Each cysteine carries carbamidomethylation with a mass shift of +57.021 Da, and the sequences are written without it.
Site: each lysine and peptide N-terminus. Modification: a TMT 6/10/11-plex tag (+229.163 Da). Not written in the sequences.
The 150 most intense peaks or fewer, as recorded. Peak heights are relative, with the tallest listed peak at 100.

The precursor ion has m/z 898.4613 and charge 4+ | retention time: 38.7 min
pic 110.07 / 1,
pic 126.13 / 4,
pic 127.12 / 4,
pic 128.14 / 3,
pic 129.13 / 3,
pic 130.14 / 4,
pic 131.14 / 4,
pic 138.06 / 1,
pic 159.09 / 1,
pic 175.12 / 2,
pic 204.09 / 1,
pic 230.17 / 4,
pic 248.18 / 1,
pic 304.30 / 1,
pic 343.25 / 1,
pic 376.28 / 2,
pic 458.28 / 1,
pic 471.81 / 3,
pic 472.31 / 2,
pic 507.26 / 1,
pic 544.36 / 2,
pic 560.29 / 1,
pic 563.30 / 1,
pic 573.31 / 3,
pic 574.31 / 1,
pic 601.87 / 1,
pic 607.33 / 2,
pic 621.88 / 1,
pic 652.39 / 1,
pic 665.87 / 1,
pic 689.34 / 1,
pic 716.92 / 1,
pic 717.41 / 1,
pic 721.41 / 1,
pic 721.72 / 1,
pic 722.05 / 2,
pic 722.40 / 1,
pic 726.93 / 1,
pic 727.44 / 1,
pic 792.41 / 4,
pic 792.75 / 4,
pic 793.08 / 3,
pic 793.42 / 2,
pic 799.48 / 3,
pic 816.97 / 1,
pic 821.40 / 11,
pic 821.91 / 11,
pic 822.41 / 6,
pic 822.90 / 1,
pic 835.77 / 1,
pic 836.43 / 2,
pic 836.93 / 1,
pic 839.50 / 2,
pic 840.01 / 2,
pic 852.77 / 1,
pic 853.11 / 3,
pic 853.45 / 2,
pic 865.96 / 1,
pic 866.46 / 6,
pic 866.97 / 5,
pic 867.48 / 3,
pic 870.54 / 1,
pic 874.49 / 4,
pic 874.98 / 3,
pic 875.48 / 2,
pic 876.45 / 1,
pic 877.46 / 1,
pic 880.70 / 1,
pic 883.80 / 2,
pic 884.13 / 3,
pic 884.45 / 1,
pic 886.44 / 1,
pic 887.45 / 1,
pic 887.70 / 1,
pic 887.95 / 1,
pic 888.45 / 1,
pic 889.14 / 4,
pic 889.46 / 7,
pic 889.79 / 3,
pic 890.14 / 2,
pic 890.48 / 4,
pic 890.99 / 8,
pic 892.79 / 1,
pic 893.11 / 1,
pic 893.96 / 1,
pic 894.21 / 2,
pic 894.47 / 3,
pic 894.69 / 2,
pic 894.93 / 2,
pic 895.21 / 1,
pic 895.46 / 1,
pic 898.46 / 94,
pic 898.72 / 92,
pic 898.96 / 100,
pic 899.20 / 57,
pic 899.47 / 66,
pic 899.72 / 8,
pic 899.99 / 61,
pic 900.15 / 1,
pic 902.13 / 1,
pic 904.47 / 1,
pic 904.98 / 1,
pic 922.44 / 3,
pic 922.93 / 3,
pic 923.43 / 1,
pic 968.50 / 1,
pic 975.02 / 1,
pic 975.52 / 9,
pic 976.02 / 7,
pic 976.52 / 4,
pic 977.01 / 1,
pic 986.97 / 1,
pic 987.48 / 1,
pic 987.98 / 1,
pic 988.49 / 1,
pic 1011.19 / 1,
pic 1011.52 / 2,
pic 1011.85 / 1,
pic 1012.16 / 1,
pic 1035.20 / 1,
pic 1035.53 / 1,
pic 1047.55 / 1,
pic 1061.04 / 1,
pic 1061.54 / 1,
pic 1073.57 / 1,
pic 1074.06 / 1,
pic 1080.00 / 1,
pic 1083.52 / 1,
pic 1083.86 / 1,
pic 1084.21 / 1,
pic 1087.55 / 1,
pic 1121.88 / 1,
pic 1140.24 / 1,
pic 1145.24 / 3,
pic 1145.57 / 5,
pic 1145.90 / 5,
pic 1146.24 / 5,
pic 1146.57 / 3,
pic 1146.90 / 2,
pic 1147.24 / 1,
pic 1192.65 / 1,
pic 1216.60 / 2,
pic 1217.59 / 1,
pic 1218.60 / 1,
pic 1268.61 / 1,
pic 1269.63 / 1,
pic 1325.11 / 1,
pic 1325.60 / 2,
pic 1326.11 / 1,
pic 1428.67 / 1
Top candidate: IQNKPYTETVDSDGRPDEVVAEEAWQR
Est. probability: 99%
Modified residues: only the fixed ones
Molecular formula: C150[13C]8H246N40[15N]2O53
Monoisotopic mass: 3589.8054 Da
Bond coverage: 14 of 26
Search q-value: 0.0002
Source protein: Ubiquitin carboxyl-terminal hydrolase 19 (Usp19, Q6J1Y9)
Position in protein: 646-672
Observed mass: 3589.816 Da
Order taken from the database: Q2-K4, P5-Y6, T9-V10, S12-D13, G14-R15, P16-D17, V19-E22, A24-Q26
Labelled peaks:
reporter: 126.13
reporter: 127.12
reporter: 128.14
reporter: 129.13
reporter: 130.14
reporter: 131.14
W immonium: 159.09
y1: 175.12
cleaved tag: 230.17
b1: 343.25
b4++: 471.81
b4++ isotope: 472.31
y4: 560.29
b6++: 601.87
b7++: 652.39
y5: 689.34
b8++: 716.92
b15+++: 721.72
b15+++ isotope: 722.05
b17+++: 792.41
b17+++ isotope: 792.75
b17+++ 2nd isotope: 793.08
b17+++ 3rd isotope: 793.42
b10++: 816.97
y14++: 821.40
y14++ isotope: 821.91
y14++ 2nd isotope: 822.41
b11-NH3++: 865.96
b11++: 874.49
p-H2O++++: 893.96
p-NH3++++: 894.21
p++++: 898.46
p++++ isotope: 898.72
p++++ 2nd isotope: 898.96
y16++: 922.44
b13++: 975.52
b13++ isotope: 976.02
b13++ 2nd isotope: 976.52
b13++ 3rd isotope: 977.01
b23+++: 1011.19
b23+++ isotope: 1011.52
b23+++ 2nd isotope: 1011.85
b15-NH3++: 1073.57
b15-NH3++ isotope: 1074.06
y19++: 1080.00
y26+++: 1083.52
y9: 1087.55
y10: 1216.60
y23++: 1325.11
y23++ isotope: 1325.60
y23++ 2nd isotope: 1326.11
y12: 1428.67

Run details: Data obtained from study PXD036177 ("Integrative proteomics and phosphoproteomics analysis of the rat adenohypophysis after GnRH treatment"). Origin (species): Rattus norvegicus. The sample: material: adenohypophysis; multiplexed conditions: negative control and GnRH (gonadorelin) treated. The proteins had been digested by trypsin. The fragmentation method was HCD, and the measurements were made on Q Exactive HF.